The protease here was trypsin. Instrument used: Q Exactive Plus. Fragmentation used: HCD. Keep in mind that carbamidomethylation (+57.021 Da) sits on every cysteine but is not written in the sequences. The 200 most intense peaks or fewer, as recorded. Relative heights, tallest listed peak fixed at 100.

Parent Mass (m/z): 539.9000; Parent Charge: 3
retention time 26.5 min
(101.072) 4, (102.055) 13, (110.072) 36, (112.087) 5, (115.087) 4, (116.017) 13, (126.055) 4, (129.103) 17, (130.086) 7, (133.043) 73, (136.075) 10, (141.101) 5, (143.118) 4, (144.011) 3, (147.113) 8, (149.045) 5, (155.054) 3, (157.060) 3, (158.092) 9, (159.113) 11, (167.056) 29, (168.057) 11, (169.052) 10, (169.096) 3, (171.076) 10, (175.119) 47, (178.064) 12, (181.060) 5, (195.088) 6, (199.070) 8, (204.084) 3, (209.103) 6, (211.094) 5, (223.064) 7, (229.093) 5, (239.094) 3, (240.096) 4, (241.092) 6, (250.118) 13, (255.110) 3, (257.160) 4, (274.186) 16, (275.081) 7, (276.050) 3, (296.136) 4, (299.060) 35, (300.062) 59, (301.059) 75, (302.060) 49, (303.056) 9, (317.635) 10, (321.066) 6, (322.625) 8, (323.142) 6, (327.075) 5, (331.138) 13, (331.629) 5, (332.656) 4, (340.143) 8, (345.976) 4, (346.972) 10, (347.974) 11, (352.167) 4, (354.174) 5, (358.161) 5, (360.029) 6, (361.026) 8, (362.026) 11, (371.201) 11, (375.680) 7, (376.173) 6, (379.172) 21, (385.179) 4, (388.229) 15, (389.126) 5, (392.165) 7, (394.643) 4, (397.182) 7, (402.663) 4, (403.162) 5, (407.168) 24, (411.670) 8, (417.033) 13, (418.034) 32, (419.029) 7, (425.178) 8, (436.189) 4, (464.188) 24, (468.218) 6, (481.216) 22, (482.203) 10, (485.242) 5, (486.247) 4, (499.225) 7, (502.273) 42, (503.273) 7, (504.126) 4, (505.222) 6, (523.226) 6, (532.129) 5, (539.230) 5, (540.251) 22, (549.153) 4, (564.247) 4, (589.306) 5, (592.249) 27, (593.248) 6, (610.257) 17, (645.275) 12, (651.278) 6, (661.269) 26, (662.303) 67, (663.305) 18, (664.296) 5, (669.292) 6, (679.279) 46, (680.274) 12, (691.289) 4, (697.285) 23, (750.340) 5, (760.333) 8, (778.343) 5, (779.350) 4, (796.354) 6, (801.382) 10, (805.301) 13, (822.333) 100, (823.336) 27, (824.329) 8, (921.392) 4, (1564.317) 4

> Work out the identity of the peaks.
101.072 is imm. Q; 102.055 is a1+; 110.072 is imm. H; 112.087 is imm. R-NH3; 133.043 is imm. C(cam); 158.092 is y1-NH3+; 175.119 is y1+; 195.088 is int HG; 199.070 is b2-H2O+; 209.103 is int AH; 229.093 is int NN; 257.160 is y2-NH3+; 274.186 is y2+; 275.081 is int CN; 296.136 is int SAH; 321.066 is int CC; 323.142 is y5-NH3++; 340.143 is b7-H2O++; 371.201 is y3-NH3+; 388.229 is y3+; 389.126 is int CNN; 397.182 is a4+; 407.168 is b4-H2O+; 411.670 is y6++; 425.178 is b4+; 464.188 is b5-H2O+; 482.203 is b5+; 485.242 is y4-NH3+; 502.273 is y4+; 503.273 is y4+ isotope; 549.153 is int CCNN; 592.249 is b6-H2O+; 593.248 is b6-H2O+ isotope; 610.257 is b6+; 645.275 is y5-NH3+; 662.303 is y5+; 663.305 is y5+ isotope; 669.292 is a7+; 679.279 is b7-H2O+; 697.285 is b7+; 778.343 is b8-H2O+; 779.350 is b8-H2O+ isotope; 796.354 is b8+; 805.301 is y6-NH3+; 822.333 is y6+; 823.336 is y6+ isotope

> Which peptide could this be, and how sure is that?
ESAHGQSVCCNNVR [0.99]

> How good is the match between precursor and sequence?
From the calculated m/z, 539.9001, an error of -0.1 ppm follows.

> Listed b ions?
b4, b5, b6, b7 and b8.

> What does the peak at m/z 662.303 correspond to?
The m/z 662.303 peak is y5+, meaning the last 5 residues (CNNVR), charge 1+.

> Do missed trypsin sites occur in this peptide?
It has none.